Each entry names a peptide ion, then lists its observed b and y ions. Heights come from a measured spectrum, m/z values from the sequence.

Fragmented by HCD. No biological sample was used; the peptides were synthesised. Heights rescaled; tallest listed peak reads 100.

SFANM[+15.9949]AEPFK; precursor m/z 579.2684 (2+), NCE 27
147.113	11	y1
235.108	56	b2
294.181	7	y2
306.145	14	b3
369.678	2	y6++
391.234	73	y3
420.188	3	b4
426.700	10	y7++
462.218	21	y8++
520.277	11	y4
535.752	13	y9++
567.223	4	b5
591.314	24	y5
638.260	2	b6
738.349	18	y6
767.303	7	b7
852.392	45	y7
923.429	100	y8

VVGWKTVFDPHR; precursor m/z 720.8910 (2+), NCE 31
175.119	21	y1
199.144	8	b2
256.166	8	b3
409.231	100	y3
442.245	6	b4
500.272	6	y8++
524.258	4	y4
570.340	2	b5
593.312	4	y9++
621.823	14	y10++
671.326	16	y5
770.394	10	y6
871.442	35	y7
917.524	2	b8
999.537	18	y8
1032.551	16	b9
1185.616	1	y9
1242.638	10	y10

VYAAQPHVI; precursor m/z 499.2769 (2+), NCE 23
263.139	47	b2
334.176	16	b3
368.229	3	y3
384.195	2	b7++
405.213	5	b4
433.730	3	b8++
449.743	12	y8++
465.282	27	y4
533.272	7	b5
593.341	7	y5
664.378	22	y6
735.415	100	y7
767.383	2	b7
898.478	16	y8